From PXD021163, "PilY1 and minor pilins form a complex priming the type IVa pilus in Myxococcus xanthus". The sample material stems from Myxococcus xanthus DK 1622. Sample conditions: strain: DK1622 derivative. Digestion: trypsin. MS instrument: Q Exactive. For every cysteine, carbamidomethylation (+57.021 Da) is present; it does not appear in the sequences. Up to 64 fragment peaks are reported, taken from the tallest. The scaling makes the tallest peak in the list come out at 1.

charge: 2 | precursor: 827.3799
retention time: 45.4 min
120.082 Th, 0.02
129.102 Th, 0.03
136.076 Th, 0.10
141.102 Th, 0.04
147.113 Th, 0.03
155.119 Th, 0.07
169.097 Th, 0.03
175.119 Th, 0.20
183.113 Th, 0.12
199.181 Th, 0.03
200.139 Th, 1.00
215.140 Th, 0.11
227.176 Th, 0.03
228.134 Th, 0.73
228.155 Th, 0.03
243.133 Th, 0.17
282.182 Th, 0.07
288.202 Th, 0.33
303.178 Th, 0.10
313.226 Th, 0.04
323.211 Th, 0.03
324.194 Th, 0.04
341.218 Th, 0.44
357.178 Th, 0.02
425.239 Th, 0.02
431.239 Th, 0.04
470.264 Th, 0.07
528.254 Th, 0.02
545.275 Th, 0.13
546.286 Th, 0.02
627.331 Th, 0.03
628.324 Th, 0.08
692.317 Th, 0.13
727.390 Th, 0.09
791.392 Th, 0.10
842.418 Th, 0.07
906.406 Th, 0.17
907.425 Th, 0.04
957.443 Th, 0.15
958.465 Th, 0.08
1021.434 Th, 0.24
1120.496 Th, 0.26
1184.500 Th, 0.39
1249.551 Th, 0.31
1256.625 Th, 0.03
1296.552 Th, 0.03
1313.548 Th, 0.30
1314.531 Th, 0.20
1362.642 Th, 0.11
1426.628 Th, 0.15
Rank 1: NLLEYDDVM[Oxidation]NQQR
ID confidence: 0.99
Modifications: oxidation on M9 | Elemental formula: C68H108N20O26S | Calculated mass: 1652.7464 Da | Precursor mass error: -0.7 ppm | Bonds covered: 11 of 12 | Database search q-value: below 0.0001 | Protein: Protein translocase subunit SecA (secA, Q1D1H8) | Residues: 655-667 | Taxon: Myxococcus xanthus | Neutral mass: 1652.745 Da | Residues the ladder does not order: N1-L2
Annotated peaks: immonium Y at 136.076, y1 at 175.119, int LL-CO at 199.181, a2 at 200.139, int LE-CO at 215.140, int LL at 227.176, b2 at 228.134, int LE at 243.133, y2 at 303.178, a3 at 313.226, b3-H2O at 323.211, b3-NH3 at 324.194, b3 at 341.218, y3 at 431.239, b4 at 470.264, y4-NH3 at 528.254, y4 at 545.275, y5 at 692.317, y6-CH4SO at 727.390, y6 at 791.392, y7-CH4SO at 842.418, y7 at 906.406, y8-CH4SO at 957.443, y8 at 1021.434, y9-CH4SO at 1120.496, y9 at 1184.500, y10-CH4SO at 1249.551, y10 at 1313.548, y11 at 1426.628